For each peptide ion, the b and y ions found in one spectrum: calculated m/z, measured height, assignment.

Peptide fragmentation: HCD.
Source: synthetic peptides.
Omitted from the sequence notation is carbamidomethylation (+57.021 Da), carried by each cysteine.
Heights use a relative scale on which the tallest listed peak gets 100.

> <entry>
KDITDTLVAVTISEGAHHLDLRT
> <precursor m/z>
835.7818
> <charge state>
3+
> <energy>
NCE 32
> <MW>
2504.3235
* 120.066 | 9 <y1>
* 244.129 | 22 <b2>
* 276.167 | 7 <y2>
* 357.213 | 26 <b3>
* 377.714 | 5 <y6^2+>
* 389.251 | 100 <y3>
* 443.748 | 3 <b8^2+>
* 446.243 | 9 <y7^2+>
* 458.261 | 8 <b4>
* 479.266 | 7 <b9^2+>
* 481.762 | 3 <y8^2+>
* 504.278 | 11 <y4>
* 510.273 | 12 <y9^2+>
* 528.800 | 3 <b10^2+>
* 573.288 | 14 <b5>
* 574.794 | 5 <y10^2+>
* 579.324 | 4 <b11^2+>
* 617.362 | 14 <y5>
* 618.310 | 13 <y11^2+>
* 674.336 | 9 <b6>
* 674.852 | 11 <y12^2+>
* 725.376 | 23 <y13^2+>
* 754.421 | 31 <y6>
* 774.910 | 12 <y14^2+>
* 787.420 | 19 <b7>
* 810.429 | 28 <y15^2+>
* 859.963 | 27 <y16^2+>
* 876.462 | 6 <b17^2+>
* 886.488 | 17 <b8>
* 891.480 | 18 <y7>
* 916.505 | 12 <y17^2+>
* 957.525 | 16 <b9>
* 962.517 | 6 <y8>
* 967.029 | 12 <y18^2+>
* 1001.534 | 4 <b19^2+>
* 1019.538 | 16 <y9>
* 1024.542 | 12 <y19^2+>
* 1056.594 | 10 <b10>
* 1059.047 | 18 <b20^2+>
* 1075.066 | 27 <y20^2+>
* 1131.608 | 7 <y21^2+>
* 1148.581 | 6 <y10>
* 1157.641 | 4 <b11>
* 1189.122 | 12 <y22^2+>
* 1235.613 | 22 <y11>
* 1348.697 | 7 <y12>
* 1449.745 | 11 <y13>

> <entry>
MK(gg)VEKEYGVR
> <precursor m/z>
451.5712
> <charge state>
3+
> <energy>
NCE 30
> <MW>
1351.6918
* 175.119 | 21 <y1>
* 247.640 | 6 <y4^2+>
* 274.187 | 5 <y2>
* 331.209 | 63 <y3>
* 365.699 | 1 <b5^2+>
* 374.186 | 10 <b2>
* 376.208 | 25 <y6^2+>
* 430.221 | 8 <b6^2+>
* 440.730 | 15 <y7^2+>
* 473.254 | 10 <b3>
* 490.264 | 72 <y8^2+>
* 494.272 | 100 <y4>
* 511.752 | 2 <b7^2+>
* 602.297 | 10 <b4>
* 611.333 | 69 <y9^2+>
* 623.315 | 59 <y5>
* 730.392 | 3 <b5>
* 751.410 | 23 <y6>
* 859.434 | 3 <b6>
* 880.452 | 21 <y7>
* 979.521 | 12 <y8>

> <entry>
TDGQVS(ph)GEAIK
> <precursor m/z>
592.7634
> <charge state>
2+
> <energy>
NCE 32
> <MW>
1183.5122
* 147.113 | 53 <y1>
* 217.082 | 100 <b2>
* 260.197 | 19 <y2>
* 274.103 | 14 <b3>
* 331.234 | 29 <y3>
* 402.162 | 23 <b4>
* 517.298 | 27 <y5>
* 684.296 | 52 <y6>
* 783.365 | 18 <y7>
* 968.445 | 42 <y9>
* 1083.472 | 12 <y10>

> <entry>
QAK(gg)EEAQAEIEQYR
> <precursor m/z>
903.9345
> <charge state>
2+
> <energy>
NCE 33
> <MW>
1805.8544
* 175.119 | 22 <y1>
* 200.103 | 5 <b2>
* 338.182 | 17 <y2>
* 442.241 | 27 <b3>
* 466.241 | 33 <y3>
* 571.283 | 4 <b4>
* 595.283 | 42 <y4>
* 700.326 | 6 <b5>
* 708.367 | 43 <y5>
* 771.363 | 8 <b6>
* 804.387 | 7 <y12^2+>
* 837.410 | 49 <y6>
* 839.905 | 2 <y13^2+>
* 908.447 | 100 <y7>
* 1036.506 | 65 <y8>
* 1107.543 | 100 <y9>
* 1236.585 | 83 <y10>
* 1365.628 | 89 <y11>
* 1607.766 | 15 <y12>

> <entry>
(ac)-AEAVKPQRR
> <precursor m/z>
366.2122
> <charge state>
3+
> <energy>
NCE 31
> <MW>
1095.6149
* 175.119 | 25 <y1>
* 243.098 | 11 <b2>
* 278.669 | 26 <y4^2+>
* 314.135 | 3 <b3>
* 342.717 | 32 <y5^2+>
* 392.251 | 41 <y6^2+>
* 427.770 | 100 <y7^2+>
* 492.291 | 92 <y8^2+>
* 556.331 | 15 <y4>

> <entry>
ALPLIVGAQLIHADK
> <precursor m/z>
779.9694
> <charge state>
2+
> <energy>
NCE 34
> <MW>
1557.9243
* 147.113 | 9 <y1>
* 185.128 | 11 <b2>
* 262.140 | 8 <y2>
* 282.181 | 36 <b3>
* 333.177 | 13 <y3>
* 395.265 | 36 <b4>
* 470.236 | 61 <y4>
* 508.349 | 12 <b5>
* 526.298 | 8 <y10^2+>
* 582.840 | 8 <y11^2+>
* 583.320 | 21 <y5>
* 607.418 | 2 <b6>
* 639.382 | 1 <y12^2+>
* 687.909 | 32 <y13^2+>
* 696.404 | 13 <y6>
* 824.462 | 10 <y7>
* 895.500 | 17 <y8>
* 952.521 | 99 <y9>
* 1051.589 | 100 <y10>
* 1164.674 | 45 <y11>
* 1277.758 | 11 <y12>
* 1374.810 | 13 <y13>

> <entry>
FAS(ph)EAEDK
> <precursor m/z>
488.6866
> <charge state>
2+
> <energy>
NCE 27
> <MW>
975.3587
* 147.113 | 30 <y1>
* 219.113 | 89 <b2>
* 262.140 | 53 <y2>
* 386.111 | 14 <b3>
* 391.182 | 15 <y3>
* 415.152 | 4 <y7^2+>
* 462.219 | 39 <y4>
* 586.191 | 2 <b5>
* 591.262 | 29 <y5>
* 758.260 | 100 <y6>
* 829.298 | 34 <y7>

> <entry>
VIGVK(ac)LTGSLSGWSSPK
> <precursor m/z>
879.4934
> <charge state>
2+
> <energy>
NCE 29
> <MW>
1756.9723
* 147.113 | 5 <y1>
* 213.160 | 18 <b2>
* 244.166 | 21 <y2>
* 270.181 | 54 <b3>
* 331.198 | 9 <y3>
* 369.250 | 17 <b4>
* 418.230 | 9 <y4>
* 539.355 | 25 <b5>
* 652.439 | 7 <b6>
* 661.330 | 16 <y6>
* 695.372 | 6 <y13^2+>
* 748.362 | 24 <y7>
* 829.959 | 4 <y16^2+>
* 861.446 | 17 <y8>
* 948.479 | 16 <y9>
* 1005.500 | 67 <y10>
* 1106.548 | 100 <y11>
* 1219.632 | 80 <y12>
* 1389.737 | 54 <y13>
* 1545.827 | 14 <y15>

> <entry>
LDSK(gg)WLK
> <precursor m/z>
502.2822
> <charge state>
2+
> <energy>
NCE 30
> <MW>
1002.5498
* 147.113 | 65 <y1>
* 229.118 | 45 <b2>
* 260.197 | 25 <y2>
* 316.150 | 3 <b3>
* 388.227 | 9 <y5^2+>
* 429.229 | 6 <b6^2+>
* 446.276 | 38 <y3>
* 558.288 | 3 <b4>
* 688.414 | 15 <y4>
* 744.367 | 12 <b5>
* 775.446 | 91 <y5>
* 857.452 | 5 <b6>
* 890.473 | 100 <y6>

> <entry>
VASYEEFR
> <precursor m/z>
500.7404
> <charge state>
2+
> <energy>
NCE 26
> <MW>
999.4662
* 171.113 | 39 <b2>
* 175.119 | 2 <y1>
* 258.145 | 7 <b3>
* 322.187 | 6 <y2>
* 372.172 | 4 <y5^2+>
* 415.688 | 5 <y6^2+>
* 451.230 | 8 <y3>
* 580.273 | 25 <y4>
* 743.336 | 19 <y5>
* 830.368 | 100 <y6>
* 901.405 | 33 <y7>

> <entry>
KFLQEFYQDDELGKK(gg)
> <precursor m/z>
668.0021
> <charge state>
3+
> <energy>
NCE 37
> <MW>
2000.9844
* 261.156 | 64 <y1>
* 276.171 | 7 <b2>
* 280.182 | 1 <y4^2+>
* 323.682 | 2 <b5^2+>
* 389.251 | 77 <y2>
* 446.272 | 100 <y3>
* 517.313 | 9 <b4>
* 559.356 | 45 <y4>
* 646.356 | 44 <b5>
* 688.399 | 13 <y5>
* 793.424 | 46 <b6>
* 803.426 | 15 <y6>
* 918.453 | 22 <y7>
* 956.488 | 17 <b7>
* 1046.511 | 3 <y8>
* 1084.546 | 2 <b8>
* 1199.573 | 2 <b9>
* 1314.600 | 3 <b10>
* 1443.643 | 2 <b11>

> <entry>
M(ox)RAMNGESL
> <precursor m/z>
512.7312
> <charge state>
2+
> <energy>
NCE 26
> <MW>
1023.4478
* 132.102 | 24 <y1>
* 219.134 | 71 <y2>
* 339.147 | 4 <b6^2+>
* 403.668 | 15 <b7^2+>
* 447.184 | 12 <b8^2+>
* 506.221 | 11 <b4>
* 620.264 | 15 <b5>
* 677.286 | 18 <b6>
* 806.328 | 100 <b7>
* 893.360 | 34 <b8>

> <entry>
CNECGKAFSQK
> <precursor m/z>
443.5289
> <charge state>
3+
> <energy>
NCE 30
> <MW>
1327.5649
* 147.113 | 53 <y1>
* 275.081 | 30 <b2>
* 275.171 | 11 <y2>
* 362.203 | 69 <y3>
* 375.139 | 4 <b6^2+>
* 383.216 | 39 <y7^2+>
* 404.123 | 32 <b3>
* 410.657 | 4 <b7^2+>
* 463.232 | 78 <y8^2+>
* 509.272 | 63 <y4>
* 527.753 | 60 <y9^2+>
* 580.309 | 100 <y5>
* 584.774 | 78 <y10^2+>
* 621.176 | 4 <b5>
* 708.404 | 6 <y6>
* 765.425 | 26 <y7>
* 820.308 | 6 <b7>
* 925.456 | 14 <y8>